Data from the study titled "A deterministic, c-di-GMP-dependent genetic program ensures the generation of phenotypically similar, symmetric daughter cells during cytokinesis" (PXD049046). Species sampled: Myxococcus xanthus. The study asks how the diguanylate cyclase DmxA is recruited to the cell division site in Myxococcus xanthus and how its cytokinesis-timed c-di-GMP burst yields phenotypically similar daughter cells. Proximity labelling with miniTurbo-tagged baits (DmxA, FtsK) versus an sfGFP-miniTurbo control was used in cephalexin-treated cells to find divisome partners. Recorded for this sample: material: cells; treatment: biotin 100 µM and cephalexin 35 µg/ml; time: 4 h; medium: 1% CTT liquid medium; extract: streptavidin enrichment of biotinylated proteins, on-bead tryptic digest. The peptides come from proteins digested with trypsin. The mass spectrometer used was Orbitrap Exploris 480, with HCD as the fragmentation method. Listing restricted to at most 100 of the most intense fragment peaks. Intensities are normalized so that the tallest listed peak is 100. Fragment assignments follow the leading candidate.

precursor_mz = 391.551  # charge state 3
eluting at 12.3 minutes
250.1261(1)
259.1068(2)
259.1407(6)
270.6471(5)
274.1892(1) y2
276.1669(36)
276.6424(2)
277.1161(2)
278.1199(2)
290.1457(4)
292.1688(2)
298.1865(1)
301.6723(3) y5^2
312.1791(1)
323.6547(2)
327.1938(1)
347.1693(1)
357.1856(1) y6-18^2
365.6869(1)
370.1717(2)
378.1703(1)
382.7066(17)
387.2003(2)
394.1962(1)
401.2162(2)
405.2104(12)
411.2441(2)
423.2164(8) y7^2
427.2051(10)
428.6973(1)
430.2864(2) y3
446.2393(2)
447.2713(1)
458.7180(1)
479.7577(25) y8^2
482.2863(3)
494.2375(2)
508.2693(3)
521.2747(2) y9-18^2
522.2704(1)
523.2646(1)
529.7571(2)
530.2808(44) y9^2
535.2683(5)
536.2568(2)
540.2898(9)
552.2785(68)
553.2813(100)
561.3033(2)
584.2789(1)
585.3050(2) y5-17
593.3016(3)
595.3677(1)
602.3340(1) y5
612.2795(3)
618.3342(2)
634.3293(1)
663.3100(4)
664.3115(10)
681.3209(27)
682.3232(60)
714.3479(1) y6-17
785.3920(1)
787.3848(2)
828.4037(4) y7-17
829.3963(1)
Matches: {"ITINEGDRVR": "high"}
Modifications: none; Intensity explained: 18%; Backbone bonds with an ion: 6 of 9; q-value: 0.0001; Protein: Small ribosomal subunit protein uS17 (rpsQ, Q1D766); Protein positions: 74-83; Species: Myxococcus xanthus; Measured neutral mass: 1171.631 Da